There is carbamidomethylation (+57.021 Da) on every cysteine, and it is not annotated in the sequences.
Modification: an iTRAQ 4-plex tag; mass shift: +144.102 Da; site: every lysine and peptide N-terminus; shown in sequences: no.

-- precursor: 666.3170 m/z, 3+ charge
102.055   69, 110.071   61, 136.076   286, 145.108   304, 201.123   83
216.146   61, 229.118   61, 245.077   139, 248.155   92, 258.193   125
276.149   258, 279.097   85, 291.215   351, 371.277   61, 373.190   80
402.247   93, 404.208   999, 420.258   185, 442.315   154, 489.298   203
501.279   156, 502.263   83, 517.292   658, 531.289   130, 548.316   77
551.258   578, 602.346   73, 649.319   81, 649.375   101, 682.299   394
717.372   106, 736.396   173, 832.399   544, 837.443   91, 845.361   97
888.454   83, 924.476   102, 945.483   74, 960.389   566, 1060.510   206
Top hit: AYGDMYDLSTSTQEK, 99%
Precursor error: -2.4 ppm
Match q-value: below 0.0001
Protein match: Regulator of microtubule dynamics protein 2 (Rmdn2, Q8BSE0)
Residues: 223-237
Matched peaks:
102.055   69 (imm. E), 110.071   61 (unknown), 136.076   286 (imm. Y), 145.108   304 (whole tag), 201.123   83 (internal-LS)
216.146   61 (b(1)), 229.118   61 (internal-DL), 245.077   139 (unknown), 248.155   92 (unknown), 258.193   125 (unknown)
276.149   258 (unknown), 279.097   85 (internal-YD), 291.215   351 (y(1)), 371.277   61 (unknown), 373.190   80 (unknown)
402.247   93 (y(2)-H2O), 404.208   999 (unknown), 420.258   185 (y(2)), 442.315   154 (unknown), 489.298   203 (unknown)
501.279   156 (unknown), 502.263   83 (unknown), 517.292   658 (unknown), 531.289   130 (y(3)-NH3), 548.316   77 (y(3))
551.258   578 (b(4)), 602.346   73 (unknown), 649.319   81 (y(10)-H2O++), 649.375   101 (unknown), 682.299   394 (b(5))
717.372   106 (unknown), 736.396   173 (y(5)), 832.399   544 (unknown), 837.443   91 (y(6)), 845.361   97 (b(6))
888.454   83 (unknown), 924.476   102 (y(7)), 945.483   74 (unknown), 960.389   566 (b(7)), 1060.510   206 (unknown)

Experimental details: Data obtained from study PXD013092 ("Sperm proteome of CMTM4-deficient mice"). The specimen is from Mus musculus. The sample: material: sperm; itraq mix: Cmtm4 knockout and wild type. Enzyme used for proteolysis: trypsin. Note that the instrument was Q Exactive.